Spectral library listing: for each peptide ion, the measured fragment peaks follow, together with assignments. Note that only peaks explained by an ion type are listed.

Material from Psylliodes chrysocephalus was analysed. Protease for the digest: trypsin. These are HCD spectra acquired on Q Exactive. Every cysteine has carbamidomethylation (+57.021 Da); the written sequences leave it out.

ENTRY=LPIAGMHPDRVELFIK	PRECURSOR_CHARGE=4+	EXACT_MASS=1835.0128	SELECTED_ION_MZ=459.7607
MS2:
129.102|2698 = y(1)-18
130.087|2477 = y(1)-17
147.113|3081 = y(1)
183.149|10000 = a(2)
211.144|2744 = b(2)
260.195|1150 = y(2)
397.165|498 = AGMH internal
418.573|513 = y(10)^3
431.489|5952 = y(15)^4
431.740|5840 = y(15)^4 13C
439.561|527 = b(12)^3
470.242|555 = PIAGM internal
481.256|535 = y(12)^3
504.938|4475 = y(13)^3
542.631|1272 = y(14)^3
542.964|1523 = y(14)^3 13C
558.824|6113 = y(9)^2
574.981|1449 = y(15)^3
658.847|2023 = b(12)^2
710.379|478 = PDRVEL internal
721.385|3049 = y(12)^2
756.904|7544 = y(13)^2
813.436|1241 = y(14)^2
$$$$
Match confidence: confident, 99%

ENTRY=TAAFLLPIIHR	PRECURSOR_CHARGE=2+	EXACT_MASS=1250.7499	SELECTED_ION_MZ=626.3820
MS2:
110.072|1132 = imm. H
120.081|4541 = imm. F
145.097|1664 = a(2)
173.092|3928 = b(2)
175.119|2776 = y(1)
191.117|809 = AF-28 internal
199.180|1735 = LL-28 internal
219.113|1277 = AF internal
227.175|714 = LL internal
233.165|704 = FL-28 internal
244.129|4526 = b(3)
261.160|1003 = FL internal
290.148|487 = AAF internal
312.179|609 = y(2)
318.201|579 = y(5)^2
332.197|1255 = AFL internal
363.203|947 = a(4)
373.188|817 = b(4)-18
391.197|1711 = b(4)
476.285|533 = a(5)
486.270|898 = b(5)-18
504.280|992 = b(5)
618.367|462 = y(5)-17
635.398|10000 = y(5)
748.484|3855 = y(6)
861.566|3223 = y(7)
1008.637|1743 = y(8)
1079.680|994 = y(9)
$$$$
Match confidence: confident, 99%